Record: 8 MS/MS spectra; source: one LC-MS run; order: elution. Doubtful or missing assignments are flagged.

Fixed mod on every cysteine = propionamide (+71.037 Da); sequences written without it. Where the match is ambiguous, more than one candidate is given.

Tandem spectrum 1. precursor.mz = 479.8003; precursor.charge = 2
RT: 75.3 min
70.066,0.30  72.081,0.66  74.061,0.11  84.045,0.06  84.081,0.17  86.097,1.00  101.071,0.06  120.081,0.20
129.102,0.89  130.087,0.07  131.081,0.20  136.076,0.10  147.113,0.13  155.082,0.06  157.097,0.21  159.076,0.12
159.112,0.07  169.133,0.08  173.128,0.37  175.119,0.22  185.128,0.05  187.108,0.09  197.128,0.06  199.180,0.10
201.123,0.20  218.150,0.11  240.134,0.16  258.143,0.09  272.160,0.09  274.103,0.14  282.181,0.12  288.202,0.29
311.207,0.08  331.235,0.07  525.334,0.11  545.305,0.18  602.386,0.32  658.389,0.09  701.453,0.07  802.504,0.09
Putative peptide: GVTVSALLAK - very strong
Formula: C43H79N11O13; Share of listed intensity explained: 65%; Bonds covered: 6 of 9; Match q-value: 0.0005; Protein: 2-oxoacid dehydrogenase acyltransferase catalytic domain-containing protein (PANT1444_LOCUS6240, A0A7S0ECH2)
Peak identities:
70.066,0.30[unassigned]  72.081,0.66[Imm-V]  74.061,0.11[Imm-T]  84.045,0.06[unassigned]  84.081,0.17[Imm-K-17]  86.097,1.00[Imm-L/I]  101.071,0.06[unassigned]  120.081,0.20[unassigned]
129.102,0.89[a2]  130.087,0.07[y1-17]  131.081,0.20[int(SA-28)]  136.076,0.10[unassigned]  147.113,0.13[y1]  155.082,0.06[unassigned]  157.097,0.21[b2]  159.076,0.12[int(SA)]
159.112,0.07[int(VS-28)]  169.133,0.08[unassigned]  173.128,0.37[unassigned]  175.119,0.22[unassigned]  185.128,0.05[int(AL)]  187.108,0.09[int(VS)]  197.128,0.06[unassigned]  199.180,0.10[unassigned]
201.123,0.20[y2-17]  218.150,0.11[y2]  240.134,0.16[b3-18]  258.143,0.09[b3]  272.160,0.09[int(SAL)]  274.103,0.14[unassigned]  282.181,0.12[unassigned]  288.202,0.29[unassigned]
311.207,0.08[unassigned]  331.235,0.07[y3]  525.334,0.11[unassigned]  545.305,0.18[unassigned]  602.386,0.32[y6]  658.389,0.09[unassigned]  701.453,0.07[y7]  802.504,0.09[y8]

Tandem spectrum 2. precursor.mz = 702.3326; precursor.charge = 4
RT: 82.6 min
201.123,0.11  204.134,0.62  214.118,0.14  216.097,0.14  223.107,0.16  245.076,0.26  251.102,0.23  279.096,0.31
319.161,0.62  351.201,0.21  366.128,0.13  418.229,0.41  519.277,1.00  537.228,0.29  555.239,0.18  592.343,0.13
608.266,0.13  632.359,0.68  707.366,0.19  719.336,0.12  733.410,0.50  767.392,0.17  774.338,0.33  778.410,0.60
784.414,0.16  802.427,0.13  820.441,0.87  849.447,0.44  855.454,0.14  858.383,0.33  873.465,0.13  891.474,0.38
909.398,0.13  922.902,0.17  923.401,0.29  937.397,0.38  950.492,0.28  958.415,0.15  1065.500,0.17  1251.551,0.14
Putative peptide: YDSTHGLYKGDVTFDEASSTLTVDGK - moderate; alternatively YDSTHGLYKGDVTFDESASTLTVDGK - very weak
Two adjacent residues could be the other way round.
Peak identities for the leading candidate:
201.123,0.11[int(VT)]  204.134,0.62[y2]  214.118,0.14[unassigned]  216.097,0.14[unassigned]  223.107,0.16[unassigned]  245.076,0.26[int(DE)]  251.102,0.23[a2]  279.096,0.31[b2]
319.161,0.62[y3]  351.201,0.21[unassigned]  366.128,0.13[b3]  418.229,0.41[y4]  519.277,1.00[y5]  537.228,0.29[unassigned]  555.239,0.18[unassigned]  592.343,0.13[unassigned]
608.266,0.13[unassigned]  632.359,0.68[y6]  707.366,0.19[unassigned]  719.336,0.12[b13^2]  733.410,0.50[y7]  767.392,0.17[unassigned]  774.338,0.33[b7]  778.410,0.60[unassigned]
784.414,0.16[unassigned]  802.427,0.13[y8-18]  820.441,0.87[y8]  849.447,0.44[unassigned]  855.454,0.14[unassigned]  858.383,0.33[unassigned]  873.465,0.13[unassigned]  891.474,0.38[unassigned]
909.398,0.13[unassigned]  922.902,0.17[unassigned]  923.401,0.29[unassigned]  937.397,0.38[b8]  950.492,0.28[unassigned]  958.415,0.15[unassigned]  1065.500,0.17[b9]  1251.551,0.14[unassigned]

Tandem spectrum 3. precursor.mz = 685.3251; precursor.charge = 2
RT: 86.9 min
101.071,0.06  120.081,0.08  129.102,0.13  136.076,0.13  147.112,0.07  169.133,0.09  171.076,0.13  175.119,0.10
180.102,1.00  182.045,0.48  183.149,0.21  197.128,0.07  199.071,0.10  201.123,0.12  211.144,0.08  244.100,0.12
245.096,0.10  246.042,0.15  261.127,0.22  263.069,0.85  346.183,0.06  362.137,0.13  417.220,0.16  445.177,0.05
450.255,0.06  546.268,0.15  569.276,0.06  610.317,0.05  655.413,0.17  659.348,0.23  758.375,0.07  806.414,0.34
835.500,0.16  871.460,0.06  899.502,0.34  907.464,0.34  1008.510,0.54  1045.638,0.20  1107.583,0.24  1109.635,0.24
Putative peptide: DM[+15.9949]VTTFLEANGR - very strong
Formula: C57H92N16O21S; Share of listed intensity explained: 44%; Bonds covered: 9 of 11; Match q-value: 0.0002; Protein: CobN/magnesium chelatase domain-containing protein (PANT1444_LOCUS16358, A0A7S0F2E2)
Peak identities:
101.071,0.06[unassigned]  120.081,0.08[Imm-F]  129.102,0.13[unassigned]  136.076,0.13[unassigned]  147.112,0.07[unassigned]  169.133,0.09[unassigned]  171.076,0.13[unassigned]  175.119,0.10[y1]
180.102,1.00[unassigned]  182.045,0.48[unassigned]  183.149,0.21[unassigned]  197.128,0.07[unassigned]  199.071,0.10[b2-64]  201.123,0.12[int(VT)]  211.144,0.08[unassigned]  244.100,0.12[unassigned]
245.096,0.10[unassigned]  246.042,0.15[unassigned]  261.127,0.22[unassigned]  263.069,0.85[b2]  346.183,0.06[y3]  362.137,0.13[b3]  417.220,0.16[y4]  445.177,0.05[b4-18]
450.255,0.06[unassigned]  546.268,0.15[y5]  569.276,0.06[unassigned]  610.317,0.05[unassigned]  655.413,0.17[unassigned]  659.348,0.23[y6]  758.375,0.07[unassigned]  806.414,0.34[y7]
835.500,0.16[unassigned]  871.460,0.06[unassigned]  899.502,0.34[unassigned]  907.464,0.34[y8]  1008.510,0.54[y9]  1045.638,0.20[unassigned]  1107.583,0.24[y10]  1109.635,0.24[unassigned]

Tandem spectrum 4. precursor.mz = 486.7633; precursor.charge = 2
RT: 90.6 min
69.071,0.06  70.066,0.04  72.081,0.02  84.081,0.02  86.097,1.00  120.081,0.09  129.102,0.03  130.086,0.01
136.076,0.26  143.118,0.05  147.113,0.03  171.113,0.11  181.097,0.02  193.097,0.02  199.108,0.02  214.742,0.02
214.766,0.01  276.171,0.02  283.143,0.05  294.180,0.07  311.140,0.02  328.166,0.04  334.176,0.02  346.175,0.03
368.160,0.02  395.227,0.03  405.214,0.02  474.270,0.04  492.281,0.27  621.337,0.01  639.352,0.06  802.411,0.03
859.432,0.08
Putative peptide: IGYFPTFK - very strong
Formula: C50H69N9O11; Share of listed intensity explained: 94%; Bonds covered: 7 of 7; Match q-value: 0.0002; Protein: Uncharacterized protein (PANT1444_LOCUS3171, A0A7S0E451)
Peak identities:
69.071,0.06[unassigned]  70.066,0.04[Imm-P]  72.081,0.02[unassigned]  84.081,0.02[Imm-K-17]  86.097,1.00[Imm-L/I]  120.081,0.09[Imm-F]  129.102,0.03[y1-18]  130.086,0.01[y1-17]
136.076,0.26[Imm-Y]  143.118,0.05[a2]  147.113,0.03[y1]  171.113,0.11[b2]  181.097,0.02[int(PT-18)]  193.097,0.02[unassigned]  199.108,0.02[int(PT)]  214.742,0.02[unassigned]
214.766,0.01[unassigned]  276.171,0.02[y2-18]  283.143,0.05[int(YF-28)]  294.180,0.07[y2]  311.140,0.02[int(YF)]  328.166,0.04[int(FPT-18)]  334.176,0.02[b3]  346.175,0.03[int(FPT)]
368.160,0.02[int(GYF)]  395.227,0.03[y3]  405.214,0.02[unassigned]  474.270,0.04[y4-18]  492.281,0.27[y4]  621.337,0.01[y5-18]  639.352,0.06[y5]  802.411,0.03[y6]
859.432,0.08[y7]

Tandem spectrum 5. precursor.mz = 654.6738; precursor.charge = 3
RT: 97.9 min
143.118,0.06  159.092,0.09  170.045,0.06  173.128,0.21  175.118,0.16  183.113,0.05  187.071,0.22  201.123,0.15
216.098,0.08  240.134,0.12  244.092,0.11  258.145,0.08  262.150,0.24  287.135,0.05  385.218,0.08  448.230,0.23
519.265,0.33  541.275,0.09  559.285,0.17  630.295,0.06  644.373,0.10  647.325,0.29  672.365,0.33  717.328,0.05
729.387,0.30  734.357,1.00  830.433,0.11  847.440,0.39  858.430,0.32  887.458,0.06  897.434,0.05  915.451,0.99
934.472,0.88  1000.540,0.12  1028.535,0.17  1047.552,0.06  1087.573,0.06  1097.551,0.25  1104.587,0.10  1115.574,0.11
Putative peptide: RVESSLGEGLSLSQAWSR - very strong
Formula: C83H136N26O29; Share of listed intensity explained: 99%; Bonds covered: 14 of 17; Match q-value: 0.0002
Peak identities:
143.118,0.06[unassigned]  159.092,0.09[Imm-W]  170.045,0.06[unassigned]  173.128,0.21[int(SL-28)]  175.118,0.16[y1]  183.113,0.05[int(SL-18)]  187.071,0.22[int(GE)]  201.123,0.15[int(SL)]
216.098,0.08[int(SQ)]  240.134,0.12[int(SLG-18)]  244.092,0.11[int(GEG)]  258.145,0.08[int(SLG)]  262.150,0.24[y2]  287.135,0.05[int(SQA)]  385.218,0.08[b3]  448.230,0.23[y3]
519.265,0.33[y4]  541.275,0.09[b5-18]  559.285,0.17[b5]  630.295,0.06[y5-17]  644.373,0.10[a6]  647.325,0.29[y5]  672.365,0.33[b6]  717.328,0.05[y6-17]
729.387,0.30[b7]  734.357,1.00[y6]  830.433,0.11[a8]  847.440,0.39[y7]  858.430,0.32[b8]  887.458,0.06[a9]  897.434,0.05[b9-18]  915.451,0.99[b9]
934.472,0.88[y8]  1000.540,0.12[a10]  1028.535,0.17[b10]  1047.552,0.06[y9]  1087.573,0.06[a11]  1097.551,0.25[b11-18]  1104.587,0.10[y10]  1115.574,0.11[b11]

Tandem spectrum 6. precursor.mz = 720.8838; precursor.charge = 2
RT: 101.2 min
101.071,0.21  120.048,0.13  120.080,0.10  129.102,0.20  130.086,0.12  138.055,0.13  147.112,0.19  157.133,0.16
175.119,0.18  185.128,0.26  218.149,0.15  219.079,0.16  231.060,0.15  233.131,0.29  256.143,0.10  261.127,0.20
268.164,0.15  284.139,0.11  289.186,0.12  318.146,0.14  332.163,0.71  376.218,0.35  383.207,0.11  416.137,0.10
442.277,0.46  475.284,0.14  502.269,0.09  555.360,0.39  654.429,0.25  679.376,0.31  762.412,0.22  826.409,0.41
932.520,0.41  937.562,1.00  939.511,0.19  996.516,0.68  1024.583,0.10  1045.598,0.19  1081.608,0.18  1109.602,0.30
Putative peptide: LAM[+15.9949]LGIM[+15.9949]GFVSAAK - very strong
Formula: C64H109N15O18S2; Share of listed intensity explained: 62%; Bonds covered: 11 of 13; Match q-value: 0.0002; Protein: Chloroplast light harvesting protein (PANT1444_LOCUS8751, A0A7S0EKQ4)
Peak identities:
101.071,0.21[unassigned]  120.048,0.13[unassigned]  120.080,0.10[Imm-F]  129.102,0.20[y1-18]  130.086,0.12[y1-17]  138.055,0.13[unassigned]  147.112,0.19[y1]  157.133,0.16[a2]
175.119,0.18[unassigned]  185.128,0.26[b2]  218.149,0.15[y2]  219.079,0.16[int(AM[+15.9949])]  231.060,0.15[unassigned]  233.131,0.29[int(M[+15.9949]L-28)]  256.143,0.10[unassigned]  261.127,0.20[int(M[+15.9949]L)]
268.164,0.15[b3-64]  284.139,0.11[unassigned]  289.186,0.12[y3]  318.146,0.14[int(M[+15.9949]LG)]  332.163,0.71[b3]  376.218,0.35[y4]  383.207,0.11[unassigned]  416.137,0.10[unassigned]
442.277,0.46[unassigned]  475.284,0.14[y5]  502.269,0.09[b5]  555.360,0.39[unassigned]  654.429,0.25[unassigned]  679.376,0.31[y7]  762.412,0.22[y8-64]  826.409,0.41[y8]
932.520,0.41[y10-64]  937.562,1.00[unassigned]  939.511,0.19[unassigned]  996.516,0.68[y10]  1024.583,0.10[unassigned]  1045.598,0.19[y11-64]  1081.608,0.18[unassigned]  1109.602,0.30[y11]

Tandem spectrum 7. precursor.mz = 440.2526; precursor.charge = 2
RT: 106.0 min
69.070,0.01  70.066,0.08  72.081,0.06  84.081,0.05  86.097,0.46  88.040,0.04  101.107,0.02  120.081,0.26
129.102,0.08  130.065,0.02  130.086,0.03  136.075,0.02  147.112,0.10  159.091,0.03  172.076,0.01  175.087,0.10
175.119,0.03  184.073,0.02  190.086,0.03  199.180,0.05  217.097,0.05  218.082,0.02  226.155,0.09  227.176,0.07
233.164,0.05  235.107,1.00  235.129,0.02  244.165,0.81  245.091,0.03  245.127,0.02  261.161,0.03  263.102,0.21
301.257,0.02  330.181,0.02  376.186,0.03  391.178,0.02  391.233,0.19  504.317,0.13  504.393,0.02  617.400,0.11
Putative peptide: DFILFPK - very strong
Formula: C45H66N8O10; Share of listed intensity explained: 89%; Bonds covered: 5 of 6; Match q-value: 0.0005; Protein: Endonuclease/exonuclease/phosphatase domain-containing protein (PANT1444_LOCUS7519, A0A7S0EEX2)
Peak identities:
69.070,0.01[unassigned]  70.066,0.08[Imm-P]  72.081,0.06[unassigned]  84.081,0.05[Imm-K-17]  86.097,0.46[Imm-L/I]  88.040,0.04[a1]  101.107,0.02[Imm-K]  120.081,0.26[Imm-F]
129.102,0.08[y1-18]  130.065,0.02[unassigned]  130.086,0.03[y1-17]  136.075,0.02[unassigned]  147.112,0.10[y1]  159.091,0.03[unassigned]  172.076,0.01[unassigned]  175.087,0.10[unassigned]
175.119,0.03[unassigned]  184.073,0.02[unassigned]  190.086,0.03[unassigned]  199.180,0.05[int(IL-28)]  217.097,0.05[unassigned]  218.082,0.02[unassigned]  226.155,0.09[y2-18]  227.176,0.07[int(IL)]
233.164,0.05[int(FI-28)]  235.107,1.00[a2]  235.129,0.02[unassigned]  244.165,0.81[y2]  245.091,0.03[b2-18]  245.127,0.02[int(FP)]  261.161,0.03[int(FI)]  263.102,0.21[b2]
301.257,0.02[unassigned]  330.181,0.02[unassigned]  376.186,0.03[b3]  391.178,0.02[unassigned]  391.233,0.19[y3]  504.317,0.13[y4]  504.393,0.02[unassigned]  617.400,0.11[y5]

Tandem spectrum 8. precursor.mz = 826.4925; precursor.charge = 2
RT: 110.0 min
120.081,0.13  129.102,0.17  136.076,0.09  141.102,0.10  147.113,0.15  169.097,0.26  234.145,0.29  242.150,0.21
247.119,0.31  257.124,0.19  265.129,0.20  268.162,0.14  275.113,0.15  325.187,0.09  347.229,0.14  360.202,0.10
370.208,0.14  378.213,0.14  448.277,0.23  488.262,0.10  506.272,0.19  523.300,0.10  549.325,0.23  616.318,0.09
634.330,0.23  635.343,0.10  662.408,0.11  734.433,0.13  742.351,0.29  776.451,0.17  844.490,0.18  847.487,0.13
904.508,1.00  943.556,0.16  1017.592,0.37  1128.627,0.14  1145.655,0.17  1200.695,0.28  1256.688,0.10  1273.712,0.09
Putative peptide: LAPAVGSLVAQQVTGLK - strong
Formula: C74H130N20O22; Share of listed intensity explained: 14%; Bonds covered: 5 of 16; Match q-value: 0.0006; Protein: FAD-dependent oxidoreductase domain-containing protein 1 (PANT1444_LOCUS49, A0A7S0DV94)
Peak identities:
120.081,0.13[unassigned]  129.102,0.17[y1-18]  136.076,0.09[unassigned]  141.102,0.10[unassigned]  147.113,0.15[y1]  169.097,0.26[unassigned]  234.145,0.29[unassigned]  242.150,0.21[unassigned]
247.119,0.31[unassigned]  257.124,0.19[unassigned]  265.129,0.20[unassigned]  268.162,0.14[unassigned]  275.113,0.15[unassigned]  325.187,0.09[unassigned]  347.229,0.14[unassigned]  360.202,0.10[unassigned]
370.208,0.14[unassigned]  378.213,0.14[unassigned]  448.277,0.23[unassigned]  488.262,0.10[unassigned]  506.272,0.19[unassigned]  523.300,0.10[unassigned]  549.325,0.23[unassigned]  616.318,0.09[unassigned]
634.330,0.23[unassigned]  635.343,0.10[unassigned]  662.408,0.11[unassigned]  734.433,0.13[y15^2]  742.351,0.29[unassigned]  776.451,0.17[unassigned]  844.490,0.18[y8]  847.487,0.13[unassigned]
904.508,1.00[unassigned]  943.556,0.16[y9]  1017.592,0.37[unassigned]  1128.627,0.14[unassigned]  1145.655,0.17[unassigned]  1200.695,0.28[y12]  1256.688,0.10[unassigned]  1273.712,0.09[unassigned]

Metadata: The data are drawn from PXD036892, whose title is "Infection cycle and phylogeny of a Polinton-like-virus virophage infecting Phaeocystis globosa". Experimental condition: method: Q Exactive HF. Protein cleavage by trypsin. Method used for fragmentation: HCD.